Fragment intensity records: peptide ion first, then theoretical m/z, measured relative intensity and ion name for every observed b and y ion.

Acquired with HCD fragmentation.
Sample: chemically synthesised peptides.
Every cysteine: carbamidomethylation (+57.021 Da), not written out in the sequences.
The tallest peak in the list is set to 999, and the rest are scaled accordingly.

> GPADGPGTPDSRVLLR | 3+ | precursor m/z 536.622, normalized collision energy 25
155.081: 201 b2; 175.119: 9 y1
226.119: 175 b3; 341.146: 253 b4
372.248: 613 y6^2; 398.167: 113 b5
478.288: 97 y8^2; 528.812: 32 y9^2
557.322: 68 y10^2; 605.849: 696 y11^2
634.359: 999 y12^2; 653.289: 33 b8
691.873: 690 y13^2; 727.392: 648 y14^2
865.369: 161 b10

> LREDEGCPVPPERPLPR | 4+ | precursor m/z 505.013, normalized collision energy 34
175.119: 67 y1; 270.192: 17 b2
272.172: 39 y2; 319.708: 22 y5^2
321.191: 47 y8^3; 322.156: 17 b5^2
350.667: 20 b6^2; 386.565: 19 y10^3
430.682: 14 b7^2; 432.756: 58 y7^2
481.283: 999 y8^2; 514.262: 78 b4
530.817: 69 y9^2; 579.343: 815 y10^2
643.305: 92 b5; 659.358: 39 y11^2
700.326: 223 b6; 860.357: 118 b7
961.558: 32 y8

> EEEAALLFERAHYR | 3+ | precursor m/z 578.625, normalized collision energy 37
175.119: 473 y1; 238.124: 3 y3^2
259.092: 165 b2; 338.182: 101 y2
351.693: 251 y5^2; 388.135: 24 b3
416.215: 85 y6^2; 475.241: 83 y3
489.749: 450 y7^2; 546.278: 960 y4
546.291: 960 y8^2; 602.833: 891 y9^2
638.352: 999 y10^2; 673.870: 832 y11^2
702.379: 23 y5; 738.391: 566 y12^2
802.913: 69 y13^2; 831.422: 9 y6
978.490: 11 y7; 1091.574: 6 y8